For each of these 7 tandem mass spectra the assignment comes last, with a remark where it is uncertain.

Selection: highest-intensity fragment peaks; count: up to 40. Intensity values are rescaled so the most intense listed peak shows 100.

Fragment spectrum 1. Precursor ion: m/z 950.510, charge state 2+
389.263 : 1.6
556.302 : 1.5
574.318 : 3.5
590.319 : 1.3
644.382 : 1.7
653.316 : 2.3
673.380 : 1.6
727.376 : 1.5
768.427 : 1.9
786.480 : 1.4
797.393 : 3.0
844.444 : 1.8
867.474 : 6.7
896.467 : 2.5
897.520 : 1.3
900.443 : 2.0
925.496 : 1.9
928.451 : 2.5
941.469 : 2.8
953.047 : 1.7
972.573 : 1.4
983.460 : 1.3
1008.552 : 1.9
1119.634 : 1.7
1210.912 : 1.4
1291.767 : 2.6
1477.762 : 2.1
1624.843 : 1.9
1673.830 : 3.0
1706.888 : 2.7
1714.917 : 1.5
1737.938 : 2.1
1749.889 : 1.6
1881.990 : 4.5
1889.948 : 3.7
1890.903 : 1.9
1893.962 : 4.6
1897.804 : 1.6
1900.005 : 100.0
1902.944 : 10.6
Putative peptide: LLC[+57.0215]EHQFSVIVGELQK 90%
Annotation: 1900.005 is precursor; 574.318 is y5; 1673.830 is y14; 928.451 is b7; 653.316 is b5; 900.443 is a7; 1119.634 is y10; 673.380 is y6; 556.302 is y5-H2O; 972.573 is y9; 786.480 is y7

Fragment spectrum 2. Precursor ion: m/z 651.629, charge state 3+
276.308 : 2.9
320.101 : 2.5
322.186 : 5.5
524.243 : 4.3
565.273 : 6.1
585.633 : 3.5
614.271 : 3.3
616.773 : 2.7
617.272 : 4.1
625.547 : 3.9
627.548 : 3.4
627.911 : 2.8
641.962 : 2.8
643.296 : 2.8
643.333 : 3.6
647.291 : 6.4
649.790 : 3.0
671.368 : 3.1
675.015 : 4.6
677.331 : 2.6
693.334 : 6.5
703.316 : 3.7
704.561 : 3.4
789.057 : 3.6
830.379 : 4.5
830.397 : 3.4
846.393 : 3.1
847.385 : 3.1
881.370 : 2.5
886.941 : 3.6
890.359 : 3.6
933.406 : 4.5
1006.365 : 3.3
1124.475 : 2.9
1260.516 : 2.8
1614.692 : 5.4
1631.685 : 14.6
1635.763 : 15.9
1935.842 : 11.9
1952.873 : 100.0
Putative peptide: SDDFRPQNYHQQDFR 90%
Annotation: 1635.763 is y12; 1631.685 is b13; 693.334 is y5; 565.273 is y4; 322.186 is y2; 933.406 is y14²⁺; 830.397 is y6; 1260.516 is b10; 881.370 is b14-NH3²⁺

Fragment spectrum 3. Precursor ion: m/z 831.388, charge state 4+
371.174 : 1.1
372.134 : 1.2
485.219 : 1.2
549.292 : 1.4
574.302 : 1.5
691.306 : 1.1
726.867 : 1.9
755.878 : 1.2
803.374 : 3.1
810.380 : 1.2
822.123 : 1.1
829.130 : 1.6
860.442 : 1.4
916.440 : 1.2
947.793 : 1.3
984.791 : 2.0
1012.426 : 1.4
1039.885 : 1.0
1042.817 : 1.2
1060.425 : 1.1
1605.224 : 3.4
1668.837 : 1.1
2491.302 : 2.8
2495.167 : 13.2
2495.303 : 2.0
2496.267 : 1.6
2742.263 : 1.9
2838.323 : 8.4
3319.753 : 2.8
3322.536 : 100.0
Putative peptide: LPC[+57.0215]NPC[+57.0215]ATTNAC[+57.0215]DKPIGPC[+57.0215]VPNPC[+57.0215]VTRPR 60%
Annotation: 3322.536 is precursor; 2838.323 is y25; 1605.224 is y28²⁺; 984.791 is y26³⁺; 726.867 is y12²⁺; 860.442 is y15²⁺; 485.219 is b4; 371.174 is b3

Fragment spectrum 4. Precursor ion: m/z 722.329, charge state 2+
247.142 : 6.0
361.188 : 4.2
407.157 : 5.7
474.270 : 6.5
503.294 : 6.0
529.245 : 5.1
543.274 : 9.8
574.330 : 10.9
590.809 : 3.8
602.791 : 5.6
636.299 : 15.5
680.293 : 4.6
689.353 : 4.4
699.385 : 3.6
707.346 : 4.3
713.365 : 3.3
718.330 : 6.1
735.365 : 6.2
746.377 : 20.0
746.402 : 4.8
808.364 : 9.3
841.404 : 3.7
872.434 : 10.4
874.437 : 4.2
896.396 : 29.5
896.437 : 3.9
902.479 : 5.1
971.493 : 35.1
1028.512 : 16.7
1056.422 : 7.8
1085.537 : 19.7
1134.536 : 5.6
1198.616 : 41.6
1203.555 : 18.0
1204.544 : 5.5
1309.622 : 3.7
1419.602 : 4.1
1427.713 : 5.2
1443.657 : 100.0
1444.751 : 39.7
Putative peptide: [-17.0265]-QEPSFHVSSWEK 90%
Annotation: 1443.657 is precursor; 1203.555 is y10; 636.299 is y5; 872.434 is y7; 808.364 is b7; 735.365 is y6; 718.330 is y6-NH3; 407.157 is b4-H2O

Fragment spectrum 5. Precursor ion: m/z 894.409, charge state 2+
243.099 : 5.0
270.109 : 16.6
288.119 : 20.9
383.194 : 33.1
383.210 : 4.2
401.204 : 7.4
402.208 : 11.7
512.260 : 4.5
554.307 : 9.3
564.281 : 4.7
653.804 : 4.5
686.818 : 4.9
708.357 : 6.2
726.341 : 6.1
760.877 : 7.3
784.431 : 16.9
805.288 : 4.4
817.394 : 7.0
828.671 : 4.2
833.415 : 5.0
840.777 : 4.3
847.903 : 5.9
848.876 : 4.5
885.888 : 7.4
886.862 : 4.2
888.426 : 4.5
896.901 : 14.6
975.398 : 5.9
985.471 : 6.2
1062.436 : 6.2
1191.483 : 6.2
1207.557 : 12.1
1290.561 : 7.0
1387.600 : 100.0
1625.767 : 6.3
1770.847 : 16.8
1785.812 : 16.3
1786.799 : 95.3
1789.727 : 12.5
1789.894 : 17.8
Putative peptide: DATIPVESDTDDEGAPR 90%
Annotation: 1387.600 is y13; 383.194 is b4-H2O; 288.119 is b3; 270.109 is b3-H2O; 885.888 is precursor-NH3²⁺; 401.204 is b4; 1290.561 is y12; 708.357 is b7-H2O; 1191.483 is y11; 1062.436 is y10; 975.398 is y9; 383.210 is y4-NH3

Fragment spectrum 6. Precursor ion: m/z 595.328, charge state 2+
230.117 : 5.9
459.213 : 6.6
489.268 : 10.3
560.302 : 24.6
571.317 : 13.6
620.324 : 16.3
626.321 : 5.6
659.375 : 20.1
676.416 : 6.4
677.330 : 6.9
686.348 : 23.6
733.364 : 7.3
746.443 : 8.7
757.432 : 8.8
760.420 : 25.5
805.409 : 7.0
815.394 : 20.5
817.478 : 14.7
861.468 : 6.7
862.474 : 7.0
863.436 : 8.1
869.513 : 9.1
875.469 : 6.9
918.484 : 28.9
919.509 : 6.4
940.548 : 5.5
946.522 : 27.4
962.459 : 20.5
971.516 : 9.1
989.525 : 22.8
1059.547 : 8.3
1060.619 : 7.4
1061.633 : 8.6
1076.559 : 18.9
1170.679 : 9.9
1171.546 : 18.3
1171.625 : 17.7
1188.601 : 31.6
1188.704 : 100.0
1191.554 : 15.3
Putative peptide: LSAGTTVADVQK 99%
Annotation: 918.484 is y9; 760.420 is y7; 560.302 is y5; 989.525 is y10; 659.375 is y6; 1076.559 is y11; 489.268 is y4; 971.516 is y10-H2O; 1059.547 is y11-NH3; 862.474 is y8 iso1; 861.468 is y8

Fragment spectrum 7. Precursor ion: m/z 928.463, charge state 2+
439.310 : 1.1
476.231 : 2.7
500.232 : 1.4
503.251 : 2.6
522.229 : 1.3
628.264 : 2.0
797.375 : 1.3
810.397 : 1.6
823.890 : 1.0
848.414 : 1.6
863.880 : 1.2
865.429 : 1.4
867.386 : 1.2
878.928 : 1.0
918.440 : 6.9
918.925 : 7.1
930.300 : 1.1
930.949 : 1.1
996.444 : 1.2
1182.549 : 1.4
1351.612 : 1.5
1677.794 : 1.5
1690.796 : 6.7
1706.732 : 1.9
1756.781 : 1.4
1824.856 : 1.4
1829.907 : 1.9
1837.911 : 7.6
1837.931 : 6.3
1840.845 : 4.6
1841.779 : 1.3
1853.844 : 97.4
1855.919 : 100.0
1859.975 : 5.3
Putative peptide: VHTDKEESLLLDWDR 60%
Annotation: 1855.919 is precursor; 476.231 is y3; 810.397 is y13²⁺; 878.928 is y14²⁺

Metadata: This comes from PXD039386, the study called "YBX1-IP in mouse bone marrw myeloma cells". The biological source of the sample is Mus musculus. Proteins interacting with YBX1 were immunoprecipitated from total lysate of mouse bone marrow myeloma cells using a YBX1 antibody and identified by mass spectrometry. Sample details: material: bone marrow myeloma cells; treatment: immunoprecipitation with anti-YBX1 antibody; extract: YBX1 immunoprecipitate, in-gel trypsin digest. Proteins were subjected to digestion with trypsin. Setup: Q Exactive HF, CID.